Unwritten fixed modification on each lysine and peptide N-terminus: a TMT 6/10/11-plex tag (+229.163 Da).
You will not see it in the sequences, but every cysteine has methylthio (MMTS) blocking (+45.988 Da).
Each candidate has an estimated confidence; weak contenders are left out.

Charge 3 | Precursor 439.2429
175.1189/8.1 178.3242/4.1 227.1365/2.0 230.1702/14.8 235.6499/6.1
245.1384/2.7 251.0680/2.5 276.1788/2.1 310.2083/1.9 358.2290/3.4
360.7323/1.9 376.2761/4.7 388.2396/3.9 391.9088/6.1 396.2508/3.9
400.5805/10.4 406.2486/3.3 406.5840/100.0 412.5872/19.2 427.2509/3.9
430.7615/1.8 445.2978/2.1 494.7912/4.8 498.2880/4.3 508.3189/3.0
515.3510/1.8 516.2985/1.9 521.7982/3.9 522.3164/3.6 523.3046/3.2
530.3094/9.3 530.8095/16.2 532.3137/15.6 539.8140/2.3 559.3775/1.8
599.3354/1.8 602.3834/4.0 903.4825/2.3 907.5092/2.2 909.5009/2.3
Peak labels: 175.1189 -> y1+ +R, 310.2083 -> y3++ +SK, 360.7323 -> y4++ +T, 396.2508 -> y5++ +A, 358.2290 -> b1+ +Q, 515.3510 -> y2-NH3+, 602.3834 -> y3-NH3+, 430.7615 -> y6-H3PO4++, 427.2509 -> b2-H3PO4+, 498.2880 -> b3-H3PO4+, 599.3354 -> b4-H3PO4+, 522.3164 -> b6-H3PO4++, 406.5840 -> p-H3PO4+++, 445.2978 -> int(SK), 230.1702 -> intact tag
Suggested sequence: QS[Phospho]ATSKR
Probability: 98%
Elemental formula: C46[13C]8H97N14[15N]2O19P
Calculated mass: 1314.7063 Da
Precursor mass error: +0.5 ppm
Matched intensity: 54%
Bonds covered: 5 of 6
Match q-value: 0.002
Protein match: Myomesin-1 (Myom1, Q62234)
Residues: 200-206
Taxon: Mus musculus
Measured neutral mass: 1314.707 Da
Residues the ladder does not order: S5-K6

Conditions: This sample is of Mus musculus origin. Tissue proteins extracted, trypsin digested, TMT 10-plex labeled and pooled; acetyl-lysine immunoaffinity enrichment, then TiO2 phosphopeptide enrichment of flow-through; 2D nanoLC-MS/MS on Dionex UltiMate 3000 with Orbitrap Fusion Lumos, MS2 quantification. Sample conditions: strain: C57BL/6J; material: quadriceps muscle; extract: TiO2 phosphopeptide enrichment (acetyl-lysine flow-through); sex: male; mixed groups: young, aged, aged + Corylin, pooled reference. enzyme=trypsin. The instrument in this experiment was Orbitrap Fusion Lumos.